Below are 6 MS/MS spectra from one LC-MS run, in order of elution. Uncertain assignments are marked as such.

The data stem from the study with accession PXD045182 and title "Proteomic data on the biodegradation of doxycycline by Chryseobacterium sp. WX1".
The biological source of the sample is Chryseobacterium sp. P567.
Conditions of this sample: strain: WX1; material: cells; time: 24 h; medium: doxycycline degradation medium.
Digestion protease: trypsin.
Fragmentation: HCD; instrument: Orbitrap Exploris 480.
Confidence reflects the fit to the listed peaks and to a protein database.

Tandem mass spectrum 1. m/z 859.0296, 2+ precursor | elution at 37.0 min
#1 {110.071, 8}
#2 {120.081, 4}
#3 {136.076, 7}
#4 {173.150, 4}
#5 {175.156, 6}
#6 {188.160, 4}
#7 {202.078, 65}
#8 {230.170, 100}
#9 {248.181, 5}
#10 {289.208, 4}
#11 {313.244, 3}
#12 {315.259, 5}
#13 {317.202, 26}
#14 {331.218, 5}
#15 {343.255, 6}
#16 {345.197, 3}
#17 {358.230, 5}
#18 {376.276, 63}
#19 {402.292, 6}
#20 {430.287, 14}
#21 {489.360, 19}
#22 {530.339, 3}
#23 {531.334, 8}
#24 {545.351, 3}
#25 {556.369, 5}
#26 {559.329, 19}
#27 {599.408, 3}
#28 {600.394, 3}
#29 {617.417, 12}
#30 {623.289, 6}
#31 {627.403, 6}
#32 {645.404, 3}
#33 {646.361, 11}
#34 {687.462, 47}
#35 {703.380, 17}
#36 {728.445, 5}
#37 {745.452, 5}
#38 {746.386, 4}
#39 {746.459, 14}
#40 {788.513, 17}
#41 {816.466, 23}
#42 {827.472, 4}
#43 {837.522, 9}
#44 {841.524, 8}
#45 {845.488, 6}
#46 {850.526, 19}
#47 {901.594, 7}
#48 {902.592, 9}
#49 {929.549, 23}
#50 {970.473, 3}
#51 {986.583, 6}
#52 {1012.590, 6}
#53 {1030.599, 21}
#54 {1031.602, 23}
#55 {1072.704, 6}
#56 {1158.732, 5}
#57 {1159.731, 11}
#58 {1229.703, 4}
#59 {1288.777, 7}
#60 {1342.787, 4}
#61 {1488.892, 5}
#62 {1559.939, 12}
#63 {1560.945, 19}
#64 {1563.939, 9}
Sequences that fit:
* (+229.16)-SIESGLLTPTLK(+229.16) 99%
Calculated mass: 1716.0439 Da
Precursor mass error: +0.4 ppm
Interpreted peaks:
#1 {110.071, 8} "n/a"
#2 {120.081, 4} "n/a"
#3 {136.076, 7} "n/a"
#4 {173.150, 4} "n/a"
#5 {175.156, 6} "n/a"
#6 {188.160, 4} "n/a"
#7 {202.078, 65} "n/a"
#8 {230.170, 100} "tag ion"
#9 {248.181, 5} "n/a"
#10 {289.208, 4} "a1"
#11 {313.244, 3} "n/a"
#12 {315.259, 5} "n/a"
#13 {317.202, 26} "b1"
#14 {331.218, 5} "n/a"
#15 {343.255, 6} "n/a"
#16 {345.197, 3} "n/a"
#17 {358.230, 5} "n/a"
#18 {376.276, 63} "y1"
#19 {402.292, 6} "a2"
#20 {430.287, 14} "b2"
#21 {489.360, 19} "y2"
#22 {530.339, 3} "n/a"
#23 {531.334, 8} "a3"
#24 {545.351, 3} "n/a"
#25 {556.369, 5} "n/a"
#26 {559.329, 19} "b3"
#27 {599.408, 3} "n/a"
#28 {600.394, 3} "n/a"
#29 {617.417, 12} "n/a"
#30 {623.289, 6} "n/a"
#31 {627.403, 6} "n/a"
#32 {645.404, 3} "n/a"
#33 {646.361, 11} "b4"
#34 {687.462, 47} "y4"
#35 {703.380, 17} "b5"
#36 {728.445, 5} "n/a"
#37 {745.452, 5} "n/a"
#38 {746.386, 4} "n/a"
#39 {746.459, 14} "n/a"
#40 {788.513, 17} "y5"
#41 {816.466, 23} "b6"
#42 {827.472, 4} "n/a"
#43 {837.522, 9} "n/a"
#44 {841.524, 8} "n/a"
#45 {845.488, 6} "n/a"
#46 {850.526, 19} "n/a"
#47 {901.594, 7} "y6"
#48 {902.592, 9} "n/a"
#49 {929.549, 23} "b7"
#50 {970.473, 3} "n/a"
#51 {986.583, 6} "n/a"
#52 {1012.590, 6} "b8-H2O"
#53 {1030.599, 21} "b8"
#54 {1031.602, 23} "b8 13C"
#55 {1072.704, 6} "n/a"
#56 {1158.732, 5} "y9"
#57 {1159.731, 11} "n/a"
#58 {1229.703, 4} "n/a"
#59 {1288.777, 7} "n/a"
#60 {1342.787, 4} "n/a"
#61 {1488.892, 5} "n/a"
#62 {1559.939, 12} "n/a"
#63 {1560.945, 19} "n/a"
#64 {1563.939, 9} "n/a"

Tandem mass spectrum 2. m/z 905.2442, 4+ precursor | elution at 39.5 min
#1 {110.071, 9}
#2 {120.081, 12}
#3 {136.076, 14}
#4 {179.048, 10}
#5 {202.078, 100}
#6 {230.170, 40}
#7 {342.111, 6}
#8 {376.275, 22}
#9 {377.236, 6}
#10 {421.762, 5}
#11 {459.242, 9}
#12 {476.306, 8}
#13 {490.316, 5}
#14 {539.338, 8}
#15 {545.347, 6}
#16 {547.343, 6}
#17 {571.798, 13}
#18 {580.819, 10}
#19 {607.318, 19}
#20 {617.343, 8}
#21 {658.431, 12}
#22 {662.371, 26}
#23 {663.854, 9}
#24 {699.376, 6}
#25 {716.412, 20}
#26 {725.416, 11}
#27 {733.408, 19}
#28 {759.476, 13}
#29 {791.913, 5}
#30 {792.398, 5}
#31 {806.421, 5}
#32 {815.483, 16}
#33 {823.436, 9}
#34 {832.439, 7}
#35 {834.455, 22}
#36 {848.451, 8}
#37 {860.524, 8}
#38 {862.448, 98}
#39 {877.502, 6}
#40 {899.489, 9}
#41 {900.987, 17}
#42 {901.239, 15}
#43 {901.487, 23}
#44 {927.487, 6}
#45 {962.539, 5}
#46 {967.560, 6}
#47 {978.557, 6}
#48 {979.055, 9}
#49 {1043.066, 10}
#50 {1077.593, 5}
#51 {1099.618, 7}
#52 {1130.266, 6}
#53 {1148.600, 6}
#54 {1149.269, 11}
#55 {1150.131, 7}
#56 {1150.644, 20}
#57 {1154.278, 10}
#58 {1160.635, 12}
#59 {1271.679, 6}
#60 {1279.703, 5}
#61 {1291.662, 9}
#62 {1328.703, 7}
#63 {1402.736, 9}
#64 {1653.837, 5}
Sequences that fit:
* (+229.16)-NTATVVFNNETIELQGQK(+229.16)PASGIWYK(+229.16), carrying a sodium ion in place of a proton (+21.982 Da) at an undetermined site 90%
Interpreted peaks:
#1 {110.071, 9} "n/a"
#2 {120.081, 12} "Imm-F"
#3 {136.076, 14} "Imm-Y"
#4 {179.048, 10} "n/a"
#5 {202.078, 100} "n/a"
#6 {230.170, 40} "tag ion"
#7 {342.111, 6} "n/a"
#8 {376.275, 22} "y1"
#9 {377.236, 6} "n/a"
#10 {421.762, 5} "n/a"
#11 {459.242, 9} "n/a"
#12 {476.306, 8} "n/a"
#13 {490.316, 5} "n/a"
#14 {539.338, 8} "y2"
#15 {545.347, 6} "n/a"
#16 {547.343, 6} "n/a"
#17 {571.798, 13} "n/a"
#18 {580.819, 10} "n/a"
#19 {607.318, 19} "n/a"
#20 {617.343, 8} "b4"
#21 {658.431, 12} "n/a"
#22 {662.371, 26} "n/a"
#23 {663.854, 9} "n/a"
#24 {699.376, 6} "b5-NH3"
#25 {716.412, 20} "b5"
#26 {725.416, 11} "y3"
#27 {733.408, 19} "y15+++"
#28 {759.476, 13} "n/a"
#29 {791.913, 5} "n/a"
#30 {792.398, 5} "n/a"
#31 {806.421, 5} "n/a"
#32 {815.483, 16} "b6"
#33 {823.436, 9} "n/a"
#34 {832.439, 7} "n/a"
#35 {834.455, 22} "n/a"
#36 {848.451, 8} "n/a"
#37 {860.524, 8} "n/a"
#38 {862.448, 98} "n/a"
#39 {877.502, 6} "n/a"
#40 {899.489, 9} "n/a"
#41 {900.987, 17} "precursor-NH3++++"
#42 {901.239, 15} "precursor-NH3++++ 13C"
#43 {901.487, 23} "precursor-NH3++++ 13C2"
#44 {927.487, 6} "n/a"
#45 {962.539, 5} "b7"
#46 {967.560, 6} "y13++"
#47 {978.557, 6} "n/a"
#48 {979.055, 9} "n/a"
#49 {1043.066, 10} "y14++"
#50 {1077.593, 5} "n/a"
#51 {1099.618, 7} "y15++"
#52 {1130.266, 6} "n/a"
#53 {1148.600, 6} "n/a"
#54 {1149.269, 11} "n/a"
#55 {1150.131, 7} "y16++"
#56 {1150.644, 20} "y8"
#57 {1154.278, 10} "n/a"
#58 {1160.635, 12} "n/a"
#59 {1271.679, 6} "y18++"
#60 {1279.703, 5} "n/a"
#61 {1291.662, 9} "n/a"
#62 {1328.703, 7} "y19++"
#63 {1402.736, 9} "b11-H2O"
#64 {1653.837, 5} "n/a"

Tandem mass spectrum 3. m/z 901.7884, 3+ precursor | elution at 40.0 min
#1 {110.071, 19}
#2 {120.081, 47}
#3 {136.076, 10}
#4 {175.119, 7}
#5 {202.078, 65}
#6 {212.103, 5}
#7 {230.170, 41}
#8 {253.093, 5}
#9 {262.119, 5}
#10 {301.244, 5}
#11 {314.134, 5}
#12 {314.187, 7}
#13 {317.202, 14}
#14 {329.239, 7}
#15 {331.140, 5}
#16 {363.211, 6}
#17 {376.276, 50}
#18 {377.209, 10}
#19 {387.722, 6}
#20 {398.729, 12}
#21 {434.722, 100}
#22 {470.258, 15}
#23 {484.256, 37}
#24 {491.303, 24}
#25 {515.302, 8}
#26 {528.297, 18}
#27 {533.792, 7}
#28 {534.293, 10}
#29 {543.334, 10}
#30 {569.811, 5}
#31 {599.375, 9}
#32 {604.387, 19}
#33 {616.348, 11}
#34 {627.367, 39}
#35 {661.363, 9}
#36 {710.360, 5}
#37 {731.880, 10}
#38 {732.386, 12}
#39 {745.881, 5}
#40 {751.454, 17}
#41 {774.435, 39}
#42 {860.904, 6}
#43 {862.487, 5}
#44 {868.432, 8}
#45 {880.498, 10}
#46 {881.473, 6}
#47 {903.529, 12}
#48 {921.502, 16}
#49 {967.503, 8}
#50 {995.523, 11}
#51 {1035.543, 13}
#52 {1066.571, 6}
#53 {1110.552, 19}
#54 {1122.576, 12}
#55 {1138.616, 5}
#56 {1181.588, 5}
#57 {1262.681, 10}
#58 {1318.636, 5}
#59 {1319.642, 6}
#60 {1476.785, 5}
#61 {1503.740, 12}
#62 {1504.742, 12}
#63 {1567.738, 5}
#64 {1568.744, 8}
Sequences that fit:
* (+229.16)-EGVTHDVVAPTDMSM(+15.99)NLMEIIR 40%
* (+229.16)-EGVTHDVVAPTDMSMNLM(+15.99)EIIR 20%
These differ only in where the modification sits.
Interpreted peaks (top candidate):
#1 {110.071, 19} "Imm-H"
#2 {120.081, 47} "n/a"
#3 {136.076, 10} "n/a"
#4 {175.119, 7} "y1"
#5 {202.078, 65} "n/a"
#6 {212.103, 5} "n/a"
#7 {230.170, 41} "tag ion"
#8 {253.093, 5} "n/a"
#9 {262.119, 5} "n/a"
#10 {301.244, 5} "n/a"
#11 {314.134, 5} "internal-PTD"
#12 {314.187, 7} "n/a"
#13 {317.202, 14} "n/a"
#14 {329.239, 7} "n/a"
#15 {331.140, 5} "n/a"
#16 {363.211, 6} "n/a"
#17 {376.276, 50} "n/a"
#18 {377.209, 10} "b5++"
#19 {387.722, 6} "n/a"
#20 {398.729, 12} "n/a"
#21 {434.722, 100} "b6++"
#22 {470.258, 15} "n/a"
#23 {484.256, 37} "b7++"
#24 {491.303, 24} "n/a"
#25 {515.302, 8} "b3"
#26 {528.297, 18} "n/a"
#27 {533.792, 7} "b8++"
#28 {534.293, 10} "n/a"
#29 {543.334, 10} "n/a"
#30 {569.811, 5} "n/a"
#31 {599.375, 9} "n/a"
#32 {604.387, 19} "n/a"
#33 {616.348, 11} "b4"
#34 {627.367, 39} "n/a"
#35 {661.363, 9} "y5"
#36 {710.360, 5} "n/a"
#37 {731.880, 10} "n/a"
#38 {732.386, 12} "n/a"
#39 {745.881, 5} "n/a"
#40 {751.454, 17} "n/a"
#41 {774.435, 39} "n/a"
#42 {860.904, 6} "n/a"
#43 {862.487, 5} "n/a"
#44 {868.432, 8} "b6"
#45 {880.498, 10} "n/a"
#46 {881.473, 6} "n/a"
#47 {903.529, 12} "n/a"
#48 {921.502, 16} "n/a"
#49 {967.503, 8} "b7"
#50 {995.523, 11} "n/a"
#51 {1035.543, 13} "y8"
#52 {1066.571, 6} "b8"
#53 {1110.552, 19} "n/a"
#54 {1122.576, 12} "y9"
#55 {1138.616, 5} "n/a"
#56 {1181.588, 5} "n/a"
#57 {1262.681, 10} "n/a"
#58 {1318.636, 5} "n/a"
#59 {1319.642, 6} "n/a"
#60 {1476.785, 5} "n/a"
#61 {1503.740, 12} "n/a"
#62 {1504.742, 12} "n/a"
#63 {1567.738, 5} "n/a"
#64 {1568.744, 8} "n/a"

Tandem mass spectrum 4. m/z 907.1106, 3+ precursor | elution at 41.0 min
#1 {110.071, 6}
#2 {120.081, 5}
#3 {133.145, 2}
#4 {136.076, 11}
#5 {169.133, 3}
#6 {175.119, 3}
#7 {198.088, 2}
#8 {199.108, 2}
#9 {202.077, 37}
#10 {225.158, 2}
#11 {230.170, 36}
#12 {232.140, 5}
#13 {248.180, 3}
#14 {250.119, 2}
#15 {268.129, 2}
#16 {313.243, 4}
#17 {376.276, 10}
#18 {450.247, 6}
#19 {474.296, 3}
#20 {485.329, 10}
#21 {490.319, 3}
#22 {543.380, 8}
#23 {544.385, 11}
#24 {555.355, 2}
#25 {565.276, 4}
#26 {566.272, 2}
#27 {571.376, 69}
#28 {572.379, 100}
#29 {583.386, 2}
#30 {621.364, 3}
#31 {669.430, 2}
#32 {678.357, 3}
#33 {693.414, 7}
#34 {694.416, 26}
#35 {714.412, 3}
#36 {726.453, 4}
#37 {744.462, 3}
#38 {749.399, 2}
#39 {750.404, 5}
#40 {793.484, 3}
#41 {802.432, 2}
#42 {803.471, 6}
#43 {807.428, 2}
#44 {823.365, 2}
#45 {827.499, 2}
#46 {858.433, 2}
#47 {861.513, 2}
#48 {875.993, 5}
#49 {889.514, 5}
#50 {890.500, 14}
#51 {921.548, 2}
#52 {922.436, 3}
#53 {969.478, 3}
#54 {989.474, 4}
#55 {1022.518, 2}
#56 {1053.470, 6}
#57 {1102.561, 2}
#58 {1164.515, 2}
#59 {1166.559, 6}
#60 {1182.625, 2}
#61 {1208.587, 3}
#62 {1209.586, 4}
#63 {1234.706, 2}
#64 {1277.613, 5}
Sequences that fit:
* (+229.16)-MLFEGSQADLNDTVYQLN(+0.98)QFR 90%
Calculated mass: 2718.3162 Da
Precursor mass error: -2.3 ppm
Interpreted peaks:
#1 {110.071, 6} "n/a"
#2 {120.081, 5} "Imm-F"
#3 {133.145, 2} "n/a"
#4 {136.076, 11} "Imm-Y"
#5 {169.133, 3} "n/a"
#6 {175.119, 3} "y1"
#7 {198.088, 2} "n/a"
#8 {199.108, 2} "n/a"
#9 {202.077, 37} "n/a"
#10 {225.158, 2} "n/a"
#11 {230.170, 36} "tag ion"
#12 {232.140, 5} "n/a"
#13 {248.180, 3} "n/a"
#14 {250.119, 2} "n/a"
#15 {268.129, 2} "n/a"
#16 {313.243, 4} "n/a"
#17 {376.276, 10} "n/a"
#18 {450.247, 6} "y3"
#19 {474.296, 3} "b2"
#20 {485.329, 10} "n/a"
#21 {490.319, 3} "n/a"
#22 {543.380, 8} "n/a"
#23 {544.385, 11} "n/a"
#24 {555.355, 2} "n/a"
#25 {565.276, 4} "y4"
#26 {566.272, 2} "n/a"
#27 {571.376, 69} "n/a"
#28 {572.379, 100} "n/a"
#29 {583.386, 2} "n/a"
#30 {621.364, 3} "b3"
#31 {669.430, 2} "n/a"
#32 {678.357, 3} "y5"
#33 {693.414, 7} "n/a"
#34 {694.416, 26} "n/a"
#35 {714.412, 3} "n/a"
#36 {726.453, 4} "n/a"
#37 {744.462, 3} "n/a"
#38 {749.399, 2} "n/a"
#39 {750.404, 5} "b4"
#40 {793.484, 3} "n/a"
#41 {802.432, 2} "n/a"
#42 {803.471, 6} "n/a"
#43 {807.428, 2} "b5"
#44 {823.365, 2} "n/a"
#45 {827.499, 2} "n/a"
#46 {858.433, 2} "n/a"
#47 {861.513, 2} "n/a"
#48 {875.993, 5} "n/a"
#49 {889.514, 5} "n/a"
#50 {890.500, 14} "n/a"
#51 {921.548, 2} "n/a"
#52 {922.436, 3} "n/a"
#53 {969.478, 3} "y7"
#54 {989.474, 4} "n/a"
#55 {1022.518, 2} "b7"
#56 {1053.470, 6} "n/a"
#57 {1102.561, 2} "n/a"
#58 {1164.515, 2} "n/a"
#59 {1166.559, 6} "n/a"
#60 {1182.625, 2} "n/a"
#61 {1208.587, 3} "b9"
#62 {1209.586, 4} "n/a"
#63 {1234.706, 2} "n/a"
#64 {1277.613, 5} "n/a"

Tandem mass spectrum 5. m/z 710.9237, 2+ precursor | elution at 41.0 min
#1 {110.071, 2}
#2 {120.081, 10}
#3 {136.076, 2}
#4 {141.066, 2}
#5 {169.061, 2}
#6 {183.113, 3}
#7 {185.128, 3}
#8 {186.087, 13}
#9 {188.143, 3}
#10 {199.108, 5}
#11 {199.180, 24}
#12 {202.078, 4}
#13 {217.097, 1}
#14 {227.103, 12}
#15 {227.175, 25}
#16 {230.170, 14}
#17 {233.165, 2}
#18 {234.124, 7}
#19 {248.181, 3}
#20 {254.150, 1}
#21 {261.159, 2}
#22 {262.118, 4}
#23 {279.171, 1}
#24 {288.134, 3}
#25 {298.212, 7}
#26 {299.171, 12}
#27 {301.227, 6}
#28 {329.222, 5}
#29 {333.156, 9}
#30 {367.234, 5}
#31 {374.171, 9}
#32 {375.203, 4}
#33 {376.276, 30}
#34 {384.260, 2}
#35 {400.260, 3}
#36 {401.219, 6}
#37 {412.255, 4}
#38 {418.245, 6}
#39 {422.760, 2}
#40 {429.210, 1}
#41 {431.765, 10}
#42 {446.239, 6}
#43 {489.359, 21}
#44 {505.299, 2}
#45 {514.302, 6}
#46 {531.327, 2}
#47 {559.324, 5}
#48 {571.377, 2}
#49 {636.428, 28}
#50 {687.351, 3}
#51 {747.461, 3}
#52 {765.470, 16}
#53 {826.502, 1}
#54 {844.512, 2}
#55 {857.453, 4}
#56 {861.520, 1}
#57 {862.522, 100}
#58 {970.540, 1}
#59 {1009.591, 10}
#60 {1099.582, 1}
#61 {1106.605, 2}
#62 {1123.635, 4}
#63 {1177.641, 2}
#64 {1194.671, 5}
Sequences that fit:
* ILANFPEFLK(+229.16) 99%
Calculated mass: 1419.8329 Da
Precursor mass error: -0.0 ppm
Interpreted peaks:
#1 {110.071, 2} "n/a"
#2 {120.081, 10} "Imm-F"
#3 {136.076, 2} "n/a"
#4 {141.066, 2} "n/a"
#5 {169.061, 2} "n/a"
#6 {183.113, 3} "n/a"
#7 {185.128, 3} "internal-LA"
#8 {186.087, 13} "internal-AN"
#9 {188.143, 3} "n/a"
#10 {199.108, 5} "internal-PE-CO"
#11 {199.180, 24} "a2"
#12 {202.078, 4} "n/a"
#13 {217.097, 1} "n/a"
#14 {227.103, 12} "internal-PE"
#15 {227.175, 25} "b2"
#16 {230.170, 14} "tag ion"
#17 {233.165, 2} "internal-FL-CO"
#18 {234.124, 7} "internal-NF-CO"
#19 {248.181, 3} "n/a"
#20 {254.150, 1} "n/a"
#21 {261.159, 2} "internal-FL"
#22 {262.118, 4} "internal-NF"
#23 {279.171, 1} "n/a"
#24 {288.134, 3} "n/a"
#25 {298.212, 7} "b3"
#26 {299.171, 12} "internal-LAN"
#27 {301.227, 6} "n/a"
#28 {329.222, 5} "n/a"
#29 {333.156, 9} "internal-ANF"
#30 {367.234, 5} "n/a"
#31 {374.171, 9} "internal-FPE"
#32 {375.203, 4} "n/a"
#33 {376.276, 30} "y1"
#34 {384.260, 2} "a4"
#35 {400.260, 3} "n/a"
#36 {401.219, 6} "n/a"
#37 {412.255, 4} "b4"
#38 {418.245, 6} "n/a"
#39 {422.760, 2} "y5-H2O++"
#40 {429.210, 1} "n/a"
#41 {431.765, 10} "y5++"
#42 {446.239, 6} "internal-LANF"
#43 {489.359, 21} "y2"
#44 {505.299, 2} "y6++"
#45 {514.302, 6} "n/a"
#46 {531.327, 2} "a5"
#47 {559.324, 5} "b5"
#48 {571.377, 2} "n/a"
#49 {636.428, 28} "y3"
#50 {687.351, 3} "n/a"
#51 {747.461, 3} "y4-H2O"
#52 {765.470, 16} "y4"
#53 {826.502, 1} "n/a"
#54 {844.512, 2} "y5-H2O"
#55 {857.453, 4} "n/a"
#56 {861.520, 1} "n/a"
#57 {862.522, 100} "y5"
#58 {970.540, 1} "n/a"
#59 {1009.591, 10} "y6"
#60 {1099.582, 1} "n/a"
#61 {1106.605, 2} "y7-NH3"
#62 {1123.635, 4} "y7"
#63 {1177.641, 2} "y8-NH3"
#64 {1194.671, 5} "y8"

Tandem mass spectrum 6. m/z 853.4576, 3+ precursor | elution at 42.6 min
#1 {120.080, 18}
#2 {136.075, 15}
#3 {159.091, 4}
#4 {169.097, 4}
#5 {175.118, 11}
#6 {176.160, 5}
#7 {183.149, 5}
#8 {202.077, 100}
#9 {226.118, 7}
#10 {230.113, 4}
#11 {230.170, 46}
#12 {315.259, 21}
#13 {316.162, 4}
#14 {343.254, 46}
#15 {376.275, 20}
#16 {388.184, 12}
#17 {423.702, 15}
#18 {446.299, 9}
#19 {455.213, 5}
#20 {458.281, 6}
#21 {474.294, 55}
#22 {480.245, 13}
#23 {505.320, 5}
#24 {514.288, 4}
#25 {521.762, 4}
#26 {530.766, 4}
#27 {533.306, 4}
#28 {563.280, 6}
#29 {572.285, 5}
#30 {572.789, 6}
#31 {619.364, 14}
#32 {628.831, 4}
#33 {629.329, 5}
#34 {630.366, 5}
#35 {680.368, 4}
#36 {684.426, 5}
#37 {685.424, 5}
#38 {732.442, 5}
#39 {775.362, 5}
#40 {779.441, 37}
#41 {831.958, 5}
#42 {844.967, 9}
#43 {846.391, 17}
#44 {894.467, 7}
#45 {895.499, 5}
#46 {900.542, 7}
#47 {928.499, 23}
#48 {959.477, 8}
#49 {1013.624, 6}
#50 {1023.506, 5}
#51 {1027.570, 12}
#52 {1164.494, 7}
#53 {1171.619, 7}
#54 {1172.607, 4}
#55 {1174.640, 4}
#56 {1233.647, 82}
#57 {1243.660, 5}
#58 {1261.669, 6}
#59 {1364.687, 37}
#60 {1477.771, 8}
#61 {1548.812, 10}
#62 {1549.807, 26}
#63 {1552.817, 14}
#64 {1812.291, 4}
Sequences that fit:
* (+229.16)-GEMNNAITTLIFEYLNEK(+229.16) 90%
Calculated mass: 2557.3504 Da
Precursor mass error: +0.2 ppm
Interpreted peaks:
#1 {120.080, 18} "Imm-F"
#2 {136.075, 15} "Imm-Y"
#3 {159.091, 4} "n/a"
#4 {169.097, 4} "n/a"
#5 {175.118, 11} "n/a"
#6 {176.160, 5} "n/a"
#7 {183.149, 5} "n/a"
#8 {202.077, 100} "n/a"
#9 {226.118, 7} "n/a"
#10 {230.113, 4} "n/a"
#11 {230.170, 46} "tag ion"
#12 {315.259, 21} "n/a"
#13 {316.162, 4} "n/a"
#14 {343.254, 46} "n/a"
#15 {376.275, 20} "y1"
#16 {388.184, 12} "n/a"
#17 {423.702, 15} "n/a"
#18 {446.299, 9} "n/a"
#19 {455.213, 5} "n/a"
#20 {458.281, 6} "n/a"
#21 {474.294, 55} "n/a"
#22 {480.245, 13} "n/a"
#23 {505.320, 5} "y2"
#24 {514.288, 4} "n/a"
#25 {521.762, 4} "n/a"
#26 {530.766, 4} "n/a"
#27 {533.306, 4} "n/a"
#28 {563.280, 6} "n/a"
#29 {572.285, 5} "n/a"
#30 {572.789, 6} "n/a"
#31 {619.364, 14} "y3"
#32 {628.831, 4} "n/a"
#33 {629.329, 5} "n/a"
#34 {630.366, 5} "n/a"
#35 {680.368, 4} "n/a"
#36 {684.426, 5} "n/a"
#37 {685.424, 5} "n/a"
#38 {732.442, 5} "y4"
#39 {775.362, 5} "b5"
#40 {779.441, 37} "n/a"
#41 {831.958, 5} "n/a"
#42 {844.967, 9} "n/a"
#43 {846.391, 17} "b6"
#44 {894.467, 7} "n/a"
#45 {895.499, 5} "y5"
#46 {900.542, 7} "n/a"
#47 {928.499, 23} "n/a"
#48 {959.477, 8} "b7"
#49 {1013.624, 6} "n/a"
#50 {1023.506, 5} "n/a"
#51 {1027.570, 12} "n/a"
#52 {1164.494, 7} "n/a"
#53 {1171.619, 7} "y7"
#54 {1172.607, 4} "n/a"
#55 {1174.640, 4} "n/a"
#56 {1233.647, 82} "n/a"
#57 {1243.660, 5} "n/a"
#58 {1261.669, 6} "n/a"
#59 {1364.687, 37} "n/a"
#60 {1477.771, 8} "n/a"
#61 {1548.812, 10} "n/a"
#62 {1549.807, 26} "n/a"
#63 {1552.817, 14} "n/a"
#64 {1812.291, 4} "n/a"